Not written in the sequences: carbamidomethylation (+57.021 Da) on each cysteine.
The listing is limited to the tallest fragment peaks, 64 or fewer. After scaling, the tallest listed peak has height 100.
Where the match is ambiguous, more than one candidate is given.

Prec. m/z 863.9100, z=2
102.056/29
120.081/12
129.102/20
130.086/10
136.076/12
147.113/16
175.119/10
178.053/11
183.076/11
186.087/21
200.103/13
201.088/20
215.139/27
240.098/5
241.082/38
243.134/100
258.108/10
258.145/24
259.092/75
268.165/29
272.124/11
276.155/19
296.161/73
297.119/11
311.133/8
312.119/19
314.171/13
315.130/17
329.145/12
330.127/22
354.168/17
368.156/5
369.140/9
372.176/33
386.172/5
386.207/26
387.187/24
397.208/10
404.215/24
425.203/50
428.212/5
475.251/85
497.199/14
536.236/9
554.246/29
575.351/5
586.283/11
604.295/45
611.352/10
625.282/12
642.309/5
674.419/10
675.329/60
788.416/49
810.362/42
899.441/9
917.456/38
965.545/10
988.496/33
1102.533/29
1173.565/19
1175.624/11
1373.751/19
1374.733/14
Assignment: (pyro)-QALEEANAELAEAQEK
Confidence in the match: confident
Modifications: cyclisation to pyroglutamate on the N-terminus
Precursor mass error: -0.2 ppm
Share of listed intensity explained: 89%
Bond coverage: 14 of 15
Source protein: Dynein axonemal heavy chain 17 (DNAH17, Q9UFH2)
Position in protein: 3263-3278
Taxon: Homo sapiens
Order not shown by the fragments: Q1-A2
What each peak is:
- E immonium, 102.056
- y1-H2O+, 129.102
- y1-NH3+, 130.086
- y1+, 147.113
- b2+, 183.076
- internal AN, 186.087
- internal AQ, 200.103
- internal EA, 201.088
- internal LE-CO, 215.139
- internal QE-H2O, 240.098
- internal EE-H2O, 241.082
- internal LE, 243.134
- internal QE, 258.108
- y2-H2O+, 258.145
- internal EE, 259.092
- a3+, 268.165
- internal AEA, 272.124
- y2+, 276.155
- b3+, 296.161
- internal EAN-H2O, 297.119
- internal EAQ-H2O, 311.133
- internal EEA-H2O, 312.119
- internal ALE, 314.171
- internal EAN, 315.130
- internal EAQ, 329.145
- internal EEA, 330.127
- internal LEE-H2O, 354.168
- internal LEE, 372.176
- y3-H2O+, 386.207
- y3-NH3+, 387.187
- a4+, 397.208
- y3+, 404.215
- b4+, 425.203
- internal NAEL, 428.212
- y4+, 475.251
- b5-H2O+, 536.236
- b5+, 554.246
- y5-H2O+, 586.283
- y5+, 604.295
- b6+, 625.282
- y6+, 675.329
- y7+, 788.416
- b8+, 810.362
- y8-H2O+, 899.441
- y8+, 917.456
- y9+, 988.496
- y10+, 1102.533
- y11+, 1173.565

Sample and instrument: Taxon: Homo sapiens. Conditions of this sample: material: ejaculated spermatozoa. The sample was digested using trypsin. The fragments were produced by HCD.